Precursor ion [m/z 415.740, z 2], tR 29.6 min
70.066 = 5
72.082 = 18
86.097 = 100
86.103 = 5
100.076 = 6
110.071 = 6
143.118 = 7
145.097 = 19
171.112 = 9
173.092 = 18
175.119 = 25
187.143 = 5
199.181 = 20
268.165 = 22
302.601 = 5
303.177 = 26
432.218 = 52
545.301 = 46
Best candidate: ATLIEGAR
Estimated confidence: very high
Next best: -
Modified residues: none
Molecular formula: C35H63N11O12
Theoretical neutral mass: 829.4658 Da
Matched intensity: 78%
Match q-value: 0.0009
Measured neutral mass: 829.465 Da
Stretches of unproven order: A1-T2, G6-A7
Fragment annotation: 86.097 imm. L/I; 145.097 a2; 173.092 b2; 175.119 y1; 268.165 b3-H2O; 303.177 y3; 432.218 y4; 545.301 y5

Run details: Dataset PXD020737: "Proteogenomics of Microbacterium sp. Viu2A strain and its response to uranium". Organism(s): Microbacterium sp. Experimental condition: strain: Viu2A. The sample was digested using trypsin. Spectrometer: Q Exactive HF.